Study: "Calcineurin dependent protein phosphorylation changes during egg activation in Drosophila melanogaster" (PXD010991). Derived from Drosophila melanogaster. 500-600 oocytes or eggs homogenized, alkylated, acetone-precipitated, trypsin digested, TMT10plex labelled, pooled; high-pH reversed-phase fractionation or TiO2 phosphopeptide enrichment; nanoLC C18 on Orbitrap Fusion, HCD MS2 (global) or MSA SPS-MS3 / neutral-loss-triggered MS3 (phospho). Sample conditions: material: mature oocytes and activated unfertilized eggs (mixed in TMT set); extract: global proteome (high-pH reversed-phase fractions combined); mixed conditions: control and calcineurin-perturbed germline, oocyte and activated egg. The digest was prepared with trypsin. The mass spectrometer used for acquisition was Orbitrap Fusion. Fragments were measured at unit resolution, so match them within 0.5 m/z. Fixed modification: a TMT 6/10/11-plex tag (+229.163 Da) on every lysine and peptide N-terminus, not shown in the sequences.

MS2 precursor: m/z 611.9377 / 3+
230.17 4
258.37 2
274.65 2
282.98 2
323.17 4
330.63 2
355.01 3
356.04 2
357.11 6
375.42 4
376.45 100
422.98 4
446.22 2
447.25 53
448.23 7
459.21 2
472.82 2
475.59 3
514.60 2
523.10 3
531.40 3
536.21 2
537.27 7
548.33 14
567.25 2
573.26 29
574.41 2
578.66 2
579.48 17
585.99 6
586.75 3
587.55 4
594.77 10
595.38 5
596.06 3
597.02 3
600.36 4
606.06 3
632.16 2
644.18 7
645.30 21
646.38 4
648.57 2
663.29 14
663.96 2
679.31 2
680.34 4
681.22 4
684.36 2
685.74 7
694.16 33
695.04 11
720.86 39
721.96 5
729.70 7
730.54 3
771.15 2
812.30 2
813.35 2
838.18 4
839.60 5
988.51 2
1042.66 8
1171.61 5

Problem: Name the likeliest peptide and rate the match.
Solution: GGDWS(+79.97)DDEDTAK
Reliability: secure
Next best: none in contention

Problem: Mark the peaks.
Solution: y1 = 376.45, y2 = 447.25, y2 M+1 = 448.23, b3 = 459.21, b8-98^2 = 537.27, y3 = 548.33, prec-98^3 = 579.48, b9-98^2 = 594.77, b4 or b10-98^2 = 645.30, y4 = 663.29, b10^2 = 694.16, b11-18^2 = 720.86, b11^2 = 729.70, b5 = 812.30

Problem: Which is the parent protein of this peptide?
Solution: ATP-dependent RNA helicase vasa (vas, P09052), residues 18 to 29; it is shared, with other genes numbering 1.

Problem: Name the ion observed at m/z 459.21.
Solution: Identity of m/z 459.21: b3 - the first 3 residues (GGD), charge 1+.